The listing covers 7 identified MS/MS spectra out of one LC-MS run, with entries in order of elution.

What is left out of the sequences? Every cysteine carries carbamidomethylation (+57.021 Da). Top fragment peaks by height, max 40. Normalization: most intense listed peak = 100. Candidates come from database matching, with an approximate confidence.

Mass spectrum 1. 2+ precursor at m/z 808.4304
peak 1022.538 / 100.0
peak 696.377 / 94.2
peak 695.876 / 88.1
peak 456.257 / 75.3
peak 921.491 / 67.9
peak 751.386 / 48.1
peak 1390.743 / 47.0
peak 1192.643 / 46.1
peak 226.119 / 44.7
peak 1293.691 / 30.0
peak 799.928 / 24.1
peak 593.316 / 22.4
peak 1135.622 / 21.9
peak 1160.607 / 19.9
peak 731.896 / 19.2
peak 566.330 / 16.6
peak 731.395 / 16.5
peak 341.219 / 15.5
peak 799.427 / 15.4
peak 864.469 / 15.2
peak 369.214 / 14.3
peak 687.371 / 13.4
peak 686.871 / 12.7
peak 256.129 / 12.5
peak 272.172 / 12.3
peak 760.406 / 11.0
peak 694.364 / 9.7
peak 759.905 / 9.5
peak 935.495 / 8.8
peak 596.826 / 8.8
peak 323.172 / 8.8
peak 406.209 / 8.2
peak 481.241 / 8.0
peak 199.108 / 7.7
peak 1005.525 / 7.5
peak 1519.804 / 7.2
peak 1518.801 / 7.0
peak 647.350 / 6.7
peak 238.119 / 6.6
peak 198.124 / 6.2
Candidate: PGAPTGLTGLGTHPSPR
Estimated confidence: 0.99
Cleavages seen: 14 of 16; Measured neutral mass: 1614.846 Da; Stretches of unproven order: P14-S15, P16-R17
Ions assigned:
peak 1022.538 / 100.0 "y10"
peak 696.377 / 94.2 "y14++ iso1"
peak 695.876 / 88.1 "y14++"
peak 456.257 / 75.3 "y4"
peak 921.491 / 67.9 "y9"
peak 751.386 / 48.1 "y7"
peak 1390.743 / 47.0 "y14"
peak 1192.643 / 46.1 "y12"
peak 226.119 / 44.7 "b3"
peak 1293.691 / 30.0 "y13"
peak 799.928 / 24.1 "p-H2O++ iso1"
peak 593.316 / 22.4 "y5"
peak 1135.622 / 21.9 "y11"
peak 1160.607 / 19.9 "b13"
peak 731.896 / 19.2 "y15++ iso1"
peak 566.330 / 16.6 "n/a"
peak 731.395 / 16.5 "y15++"
peak 341.219 / 15.5 "n/a"
peak 799.427 / 15.4 "p-H2O++"
peak 864.469 / 15.2 "y8"
peak 369.214 / 14.3 "internal-PTGL"
peak 687.371 / 13.4 "y14-H2O++ iso1"
peak 686.871 / 12.7 "y14-H2O++"
peak 256.129 / 12.5 "internal-PTG"
peak 272.172 / 12.3 "y2"
peak 760.406 / 11.0 "y16++ iso1"
peak 694.364 / 9.7 "y6"
peak 759.905 / 9.5 "y16++"
peak 935.495 / 8.8 "n/a"
peak 596.826 / 8.8 "y12++"
peak 323.172 / 8.8 "b4"
peak 406.209 / 8.2 "b5-H2O"
peak 481.241 / 8.0 "b6"
peak 199.108 / 7.7 "internal-PT"
peak 1005.525 / 7.5 "n/a"
peak 1519.804 / 7.2 "y16 iso1"
peak 1518.801 / 7.0 "y16"
peak 647.350 / 6.7 "y13++"
peak 238.119 / 6.6 "internal-PTG-H2O"
peak 198.124 / 6.2 "a3"

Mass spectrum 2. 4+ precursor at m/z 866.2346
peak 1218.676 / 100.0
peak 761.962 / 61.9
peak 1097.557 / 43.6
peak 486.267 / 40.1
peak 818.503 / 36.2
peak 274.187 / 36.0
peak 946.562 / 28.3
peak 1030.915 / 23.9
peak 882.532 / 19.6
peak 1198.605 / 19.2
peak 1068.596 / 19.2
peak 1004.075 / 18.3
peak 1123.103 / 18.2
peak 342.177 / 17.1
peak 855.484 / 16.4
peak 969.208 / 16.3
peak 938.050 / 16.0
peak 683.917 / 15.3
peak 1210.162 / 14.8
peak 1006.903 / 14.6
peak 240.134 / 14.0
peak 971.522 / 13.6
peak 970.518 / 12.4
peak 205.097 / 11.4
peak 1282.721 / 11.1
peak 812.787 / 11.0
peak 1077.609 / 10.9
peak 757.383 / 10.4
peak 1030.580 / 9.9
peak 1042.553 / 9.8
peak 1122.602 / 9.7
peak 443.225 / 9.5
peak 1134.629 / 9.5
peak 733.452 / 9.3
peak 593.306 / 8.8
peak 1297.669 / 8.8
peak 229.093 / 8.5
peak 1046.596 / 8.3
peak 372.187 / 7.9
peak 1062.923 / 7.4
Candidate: ASVNALNNLKPANFDQQLGVNIIKNAITRPAR isolated at M+1
Estimated confidence: 0.90
Cleavages seen: 15 of 31; Measured neutral mass: 3460.909 Da (M+1 peak); Stretches of unproven order: A1-V3, N7-L9, P11-A12, N21-R32
Ions assigned:
peak 1218.676 / 100.0 "y22++"
peak 761.962 / 61.9 "y14++"
peak 1097.557 / 43.6 "n/a"
peak 486.267 / 40.1 "n/a"
peak 818.503 / 36.2 "y15++"
peak 274.187 / 36.0 "n/a"
peak 946.562 / 28.3 "y17++"
peak 1030.915 / 23.9 "y28+++ iso1"
peak 882.532 / 19.6 "y16++"
peak 1198.605 / 19.2 "n/a"
peak 1068.596 / 19.2 "y29+++"
peak 1004.075 / 18.3 "y18++"
peak 1123.103 / 18.2 "n/a"
peak 342.177 / 17.1 "internal-LNN"
peak 855.484 / 16.4 "y23+++"
peak 969.208 / 16.3 "y26+++"
peak 938.050 / 16.0 "y17-NH3++"
peak 683.917 / 15.3 "y12++"
peak 1210.162 / 14.8 "y22-NH3++"
peak 1006.903 / 14.6 "y27+++"
peak 240.134 / 14.0 "b3-H2O"
peak 971.522 / 13.6 "n/a"
peak 970.518 / 12.4 "n/a"
peak 205.097 / 11.4 "n/a"
peak 1282.721 / 11.1 "y23++"
peak 812.787 / 11.0 "y22+++"
peak 1077.609 / 10.9 "y19++"
peak 757.383 / 10.4 "n/a"
peak 1030.580 / 9.9 "y28+++"
peak 1042.553 / 9.8 "n/a"
peak 1122.602 / 9.7 "n/a"
peak 443.225 / 9.5 "b5"
peak 1134.629 / 9.5 "y20++"
peak 733.452 / 9.3 "y13++"
peak 593.306 / 8.8 "n/a"
peak 1297.669 / 8.8 "n/a"
peak 229.093 / 8.5 "internal-NN"
peak 1046.596 / 8.3 "n/a"
peak 372.187 / 7.9 "b4"
peak 1062.923 / 7.4 "n/a"

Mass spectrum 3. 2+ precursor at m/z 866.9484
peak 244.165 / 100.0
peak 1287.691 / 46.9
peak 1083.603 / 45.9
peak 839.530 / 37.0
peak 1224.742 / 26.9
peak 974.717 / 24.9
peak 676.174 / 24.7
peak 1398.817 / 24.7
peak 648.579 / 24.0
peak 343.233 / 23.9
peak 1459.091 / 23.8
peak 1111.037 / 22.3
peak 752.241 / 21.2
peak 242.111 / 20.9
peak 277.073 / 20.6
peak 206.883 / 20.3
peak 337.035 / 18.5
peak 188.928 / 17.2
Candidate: ATSWGFDEGVIQVVPK
Estimated confidence: 0.90
Cleavages seen: 5 of 15; Measured neutral mass: 1731.882 Da; Stretches of unproven order: A1-W4, G5-F6, D7-E8, G9-V13, P15-K16
Ions assigned:
peak 244.165 / 100.0 "y2"
peak 1287.691 / 46.9 "y12"
peak 1083.603 / 45.9 "y10"
peak 839.530 / 37.0 "y8"
peak 1224.742 / 26.9 "n/a"
peak 974.717 / 24.9 "n/a"
peak 676.174 / 24.7 "n/a"
peak 1398.817 / 24.7 "n/a"
peak 648.579 / 24.0 "n/a"
peak 343.233 / 23.9 "y3"
peak 1459.091 / 23.8 "n/a"
peak 1111.037 / 22.3 "n/a"
peak 752.241 / 21.2 "n/a"
peak 242.111 / 20.9 "b3-H2O"
peak 277.073 / 20.6 "n/a"
peak 206.883 / 20.3 "n/a"
peak 337.035 / 18.5 "n/a"
peak 188.928 / 17.2 "n/a"

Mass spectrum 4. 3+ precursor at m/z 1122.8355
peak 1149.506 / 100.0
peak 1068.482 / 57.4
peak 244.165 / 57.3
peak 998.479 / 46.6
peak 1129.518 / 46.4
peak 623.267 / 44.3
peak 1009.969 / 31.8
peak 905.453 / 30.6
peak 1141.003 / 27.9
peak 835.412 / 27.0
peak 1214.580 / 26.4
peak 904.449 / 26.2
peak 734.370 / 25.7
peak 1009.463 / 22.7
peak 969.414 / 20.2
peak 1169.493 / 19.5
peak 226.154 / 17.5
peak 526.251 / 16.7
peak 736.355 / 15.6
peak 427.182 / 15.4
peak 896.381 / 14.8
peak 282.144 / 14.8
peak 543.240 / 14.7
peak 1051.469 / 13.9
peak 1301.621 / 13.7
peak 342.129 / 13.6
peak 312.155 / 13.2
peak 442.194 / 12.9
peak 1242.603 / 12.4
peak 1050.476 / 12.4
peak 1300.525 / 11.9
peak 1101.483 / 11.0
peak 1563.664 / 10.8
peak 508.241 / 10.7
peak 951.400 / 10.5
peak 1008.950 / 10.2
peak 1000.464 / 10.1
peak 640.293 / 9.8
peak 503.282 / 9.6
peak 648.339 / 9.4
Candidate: LGEENPVDDVPPSPEDLCCIMYTSGSTGTPK isolated at M+1
Estimated confidence: 0.90
Cleavages seen: 11 of 30; Measured neutral mass: 3365.485 Da (M+1 peak); Stretches of unproven order: L1-N5, V7-D9, P11-C19, S24-S26, T27-T29, P30-K31
Ions assigned:
peak 1149.506 / 100.0 "y21++"
peak 1068.482 / 57.4 "b10"
peak 244.165 / 57.3 "y2"
peak 998.479 / 46.6 "y10"
peak 1129.518 / 46.4 "y11"
peak 623.267 / 44.3 "b6-NH3"
peak 1009.969 / 31.8 "n/a"
peak 905.453 / 30.6 "n/a"
peak 1141.003 / 27.9 "y21-NH3++"
peak 835.412 / 27.0 "y9"
peak 1214.580 / 26.4 "n/a"
peak 904.449 / 26.2 "n/a"
peak 734.370 / 25.7 "y8"
peak 1009.463 / 22.7 "n/a"
peak 969.414 / 20.2 "b9"
peak 1169.493 / 19.5 "n/a"
peak 226.154 / 17.5 "y2-H2O"
peak 526.251 / 16.7 "internal-PVDDV"
peak 736.355 / 15.6 "n/a"
peak 427.182 / 15.4 "internal-PVDD"
peak 896.381 / 14.8 "n/a"
peak 282.144 / 14.8 "b3-H2O"
peak 543.240 / 14.7 "b5"
peak 1051.469 / 13.9 "n/a"
peak 1301.621 / 13.7 "n/a"
peak 342.129 / 13.6 "internal-PED"
peak 312.155 / 13.2 "internal-PVD"
peak 442.194 / 12.9 "n/a"
peak 1242.603 / 12.4 "y12"
peak 1050.476 / 12.4 "b10-H2O"
peak 1300.525 / 11.9 "n/a"
peak 1101.483 / 11.0 "n/a"
peak 1563.664 / 10.8 "n/a"
peak 508.241 / 10.7 "internal-PPSPE"
peak 951.400 / 10.5 "b9-H2O"
peak 1008.950 / 10.2 "n/a"
peak 1000.464 / 10.1 "n/a"
peak 640.293 / 9.8 "b6"
peak 503.282 / 9.6 "y5"
peak 648.339 / 9.4 "n/a"

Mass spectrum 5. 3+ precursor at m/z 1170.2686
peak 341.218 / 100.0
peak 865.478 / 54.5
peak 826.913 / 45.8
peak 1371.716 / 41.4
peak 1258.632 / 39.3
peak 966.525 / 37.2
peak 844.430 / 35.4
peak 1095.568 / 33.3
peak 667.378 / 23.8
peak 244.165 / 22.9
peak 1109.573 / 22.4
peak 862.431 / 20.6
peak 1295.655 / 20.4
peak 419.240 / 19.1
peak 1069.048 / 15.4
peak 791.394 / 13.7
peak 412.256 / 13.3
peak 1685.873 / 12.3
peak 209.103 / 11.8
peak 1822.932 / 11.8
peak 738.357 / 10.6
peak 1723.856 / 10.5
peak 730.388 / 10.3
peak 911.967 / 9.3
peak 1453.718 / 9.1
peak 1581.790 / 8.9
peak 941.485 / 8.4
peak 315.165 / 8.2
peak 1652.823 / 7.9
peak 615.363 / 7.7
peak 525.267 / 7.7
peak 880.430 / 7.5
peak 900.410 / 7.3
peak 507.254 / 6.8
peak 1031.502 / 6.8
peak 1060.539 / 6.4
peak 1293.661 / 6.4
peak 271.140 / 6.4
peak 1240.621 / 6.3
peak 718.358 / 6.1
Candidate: HAPLPVDNPPAWSAQAAVSNILYETPTPSAAPPK isolated at M+1
Estimated confidence: 0.99
Cleavages seen: 22 of 33; Measured neutral mass: 3507.784 Da (M+1 peak); Stretches of unproven order: H1-A2, P3-L4, P5-V6, P10-A11, S13-A14, S19-I21, P26-T27, P28-A30, P33-K34
Ions assigned:
peak 341.218 / 100.0 "y3"
peak 865.478 / 54.5 "y9"
peak 826.913 / 45.8 "b16++"
peak 1371.716 / 41.4 "y13"
peak 1258.632 / 39.3 "y12"
peak 966.525 / 37.2 "y10"
peak 844.430 / 35.4 "b8"
peak 1095.568 / 33.3 "y11"
peak 667.378 / 23.8 "y7"
peak 244.165 / 22.9 "y2"
peak 1109.573 / 22.4 "b11"
peak 862.431 / 20.6 "b17++"
peak 1295.655 / 20.4 "b12"
peak 419.240 / 19.1 "b4"
peak 1069.048 / 15.4 "b21++"
peak 791.394 / 13.7 "b15++"
peak 412.256 / 13.3 "y4"
peak 1685.873 / 12.3 "y16"
peak 209.103 / 11.8 "b2"
peak 1822.932 / 11.8 "b18"
peak 738.357 / 10.6 "n/a"
peak 1723.856 / 10.5 "b17"
peak 730.388 / 10.3 "b7"
peak 911.967 / 9.3 "b18++"
peak 1453.718 / 9.1 "b14"
peak 1581.790 / 8.9 "b15"
peak 941.485 / 8.4 "b9"
peak 315.165 / 8.2 "internal-SNI"
peak 1652.823 / 7.9 "b16"
peak 615.363 / 7.7 "b6"
peak 525.267 / 7.7 "internal-PTPSAA"
peak 880.430 / 7.5 "n/a"
peak 900.410 / 7.3 "n/a"
peak 507.254 / 6.8 "n/a"
peak 1031.502 / 6.8 "n/a"
peak 1060.539 / 6.4 "b21-NH3++"
peak 1293.661 / 6.4 "n/a"
peak 271.140 / 6.4 "internal-AQA"
peak 1240.621 / 6.3 "y12-H2O"
peak 718.358 / 6.1 "b14-H2O++"

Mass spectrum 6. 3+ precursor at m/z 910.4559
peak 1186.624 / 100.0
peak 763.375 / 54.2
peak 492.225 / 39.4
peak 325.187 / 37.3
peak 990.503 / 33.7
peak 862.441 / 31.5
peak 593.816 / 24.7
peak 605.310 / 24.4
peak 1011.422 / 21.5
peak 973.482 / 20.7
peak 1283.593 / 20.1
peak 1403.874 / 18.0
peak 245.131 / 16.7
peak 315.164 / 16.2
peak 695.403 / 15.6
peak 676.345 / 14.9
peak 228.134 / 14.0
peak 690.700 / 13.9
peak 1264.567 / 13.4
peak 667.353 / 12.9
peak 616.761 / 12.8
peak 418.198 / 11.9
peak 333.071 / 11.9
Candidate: MLTQYAGMDITGLFPVQVSALCQGK isolated at M+1
Estimated confidence: 0.90
Cleavages seen: 10 of 24; Measured neutral mass: 2728.346 Da (M+1 peak); Stretches of unproven order: M1-L2, T3-D9, I10-L13, P15-V16, C22-K25
Ions assigned:
peak 1186.624 / 100.0 "y11"
peak 763.375 / 54.2 "y7"
peak 492.225 / 39.4 "y4"
peak 325.187 / 37.3 "internal-PVQ"
peak 990.503 / 33.7 "y9"
peak 862.441 / 31.5 "y8"
peak 593.816 / 24.7 "y11++"
peak 605.310 / 24.4 "y5"
peak 1011.422 / 21.5 "b9"
peak 973.482 / 20.7 "y9-NH3"
peak 1283.593 / 20.1 "n/a"
peak 1403.874 / 18.0 "n/a"
peak 245.131 / 16.7 "b2"
peak 315.164 / 16.2 "y3-NH3"
peak 695.403 / 15.6 "n/a"
peak 676.345 / 14.9 "y6"
peak 228.134 / 14.0 "internal-VQ"
peak 690.700 / 13.9 "n/a"
peak 1264.567 / 13.4 "b12-H2O"
peak 667.353 / 12.9 "y12++"
peak 616.761 / 12.8 "n/a"
peak 418.198 / 11.9 "n/a"
peak 333.071 / 11.9 "n/a"

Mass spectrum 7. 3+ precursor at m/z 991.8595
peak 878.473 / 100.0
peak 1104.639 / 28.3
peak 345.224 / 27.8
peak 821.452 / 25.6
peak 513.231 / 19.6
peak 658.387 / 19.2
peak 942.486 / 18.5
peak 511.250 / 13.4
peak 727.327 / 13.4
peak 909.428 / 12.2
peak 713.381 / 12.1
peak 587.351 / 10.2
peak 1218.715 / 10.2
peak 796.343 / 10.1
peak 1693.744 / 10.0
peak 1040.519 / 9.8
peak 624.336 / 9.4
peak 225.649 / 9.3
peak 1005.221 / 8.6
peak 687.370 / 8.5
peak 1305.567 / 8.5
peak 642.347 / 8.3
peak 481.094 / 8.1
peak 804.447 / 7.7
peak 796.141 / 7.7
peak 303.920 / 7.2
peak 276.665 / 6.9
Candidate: EAIQSLATQPASEQVDSLLLGYALEGIR isolated at M+1
Estimated confidence: 0.90
Cleavages seen: 9 of 27; Measured neutral mass: 2972.557 Da (M+1 peak); Stretches of unproven order: E1-L6, T8-Q9, P10-L18, L24-E25, G26-R28
Ions assigned:
peak 878.473 / 100.0 "y8"
peak 1104.639 / 28.3 "y10"
peak 345.224 / 27.8 "y3"
peak 821.452 / 25.6 "y7"
peak 513.231 / 19.6 "internal-PASEQ"
peak 658.387 / 19.2 "y6"
peak 942.486 / 18.5 "b9"
peak 511.250 / 13.4 "b5-H2O"
peak 727.327 / 13.4 "n/a"
peak 909.428 / 12.2 "n/a"
peak 713.381 / 12.1 "b7"
peak 587.351 / 10.2 "y5"
peak 1218.715 / 10.2 "n/a"
peak 796.343 / 10.1 "n/a"
peak 1693.744 / 10.0 "n/a"
peak 1040.519 / 9.8 "n/a"
peak 624.336 / 9.4 "b6-H2O"
peak 225.649 / 9.3 "n/a"
peak 1005.221 / 8.6 "n/a"
peak 687.370 / 8.5 "n/a"
peak 1305.567 / 8.5 "n/a"
peak 642.347 / 8.3 "b6"
peak 481.094 / 8.1 "n/a"
peak 804.447 / 7.7 "n/a"
peak 796.141 / 7.7 "n/a"
peak 303.920 / 7.2 "n/a"
peak 276.665 / 6.9 "n/a"

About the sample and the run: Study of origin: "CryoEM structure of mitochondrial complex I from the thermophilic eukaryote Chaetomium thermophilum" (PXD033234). Sample organism: Thermochaetoides thermophila. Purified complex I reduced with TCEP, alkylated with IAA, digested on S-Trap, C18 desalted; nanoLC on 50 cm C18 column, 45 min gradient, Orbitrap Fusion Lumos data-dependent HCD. The sample: material: purified mitochondrial complex I. The proteins were cleaved with trypsin. Instrument: Orbitrap Fusion Lumos (fragmentation by HCD).